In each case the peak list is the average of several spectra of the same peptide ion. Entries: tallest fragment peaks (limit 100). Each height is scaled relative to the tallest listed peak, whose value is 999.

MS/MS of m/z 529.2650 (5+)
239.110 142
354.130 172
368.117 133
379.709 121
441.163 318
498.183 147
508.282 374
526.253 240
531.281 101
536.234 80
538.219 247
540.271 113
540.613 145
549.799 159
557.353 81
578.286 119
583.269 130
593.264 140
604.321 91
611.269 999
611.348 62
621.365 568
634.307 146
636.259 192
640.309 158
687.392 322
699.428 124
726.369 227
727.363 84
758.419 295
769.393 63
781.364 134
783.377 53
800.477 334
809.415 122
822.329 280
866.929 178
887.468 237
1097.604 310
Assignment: THDSIGLGEDGPTHQPIEHLVSFR - very high
Intensity explained: 59% | Backbone bonds with an ion: 13 of 23 | Protein's organism: Zea mays | Order taken from the database: T1-H2, I5-G6, G11-Q15, P16-I17, V21-R24
Fragment ions: b(2) at 239.110; b(3) at 354.130; y(6)²⁺ at 379.709; b(4) at 441.163; y(4) at 508.282; b(5)-H2O at 536.234; y(15)³⁺ at 578.286; a(6) at 583.269; b(6)-H2O at 593.264; y(5)-NH3 at 604.321; b(6) at 611.269; y(5) at 621.365; y(17)³⁺ at 640.309; y(6) at 758.419; b(8) at 781.364; y(14)²⁺ at 809.415; y(15)²⁺ at 866.929; y(7) at 887.468; y(9) at 1097.604

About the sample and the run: The sample was sourced from Zea mays. The peptide ions were fragmented by CID.